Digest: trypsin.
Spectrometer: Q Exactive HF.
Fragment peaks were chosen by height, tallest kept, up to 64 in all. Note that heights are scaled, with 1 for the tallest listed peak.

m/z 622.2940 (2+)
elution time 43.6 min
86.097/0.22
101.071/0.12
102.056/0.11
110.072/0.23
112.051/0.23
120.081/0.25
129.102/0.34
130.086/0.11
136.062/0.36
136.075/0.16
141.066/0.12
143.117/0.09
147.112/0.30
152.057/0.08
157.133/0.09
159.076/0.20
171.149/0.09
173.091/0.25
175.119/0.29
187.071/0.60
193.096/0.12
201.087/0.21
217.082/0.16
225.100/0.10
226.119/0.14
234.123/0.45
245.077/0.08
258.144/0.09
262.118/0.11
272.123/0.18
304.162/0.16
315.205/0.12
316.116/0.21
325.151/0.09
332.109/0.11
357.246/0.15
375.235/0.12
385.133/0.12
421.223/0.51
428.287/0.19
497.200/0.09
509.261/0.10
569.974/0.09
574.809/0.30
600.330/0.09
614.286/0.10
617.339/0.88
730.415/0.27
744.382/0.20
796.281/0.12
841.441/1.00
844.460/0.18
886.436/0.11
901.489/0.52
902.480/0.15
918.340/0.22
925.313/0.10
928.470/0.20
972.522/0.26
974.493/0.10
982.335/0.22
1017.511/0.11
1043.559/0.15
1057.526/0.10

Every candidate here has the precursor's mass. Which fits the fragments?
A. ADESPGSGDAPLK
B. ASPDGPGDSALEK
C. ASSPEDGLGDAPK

A
Tally of matched b and y ions: 11 for A, 2 for B and 4 for C.

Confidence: firm
Peaks accounted for: L/I immonium 86.097, E immonium 102.056, y1-H2O 129.102, y1-NH3 130.086, y1 147.112, a2 159.076, b2 187.071, b3 316.116, internal DES 332.109, y3 357.246, b4-H2O 385.133, y9++ 421.223, y4 428.287, y6 600.330, y8 744.382, y9 841.441, y10 928.470, y11 1057.526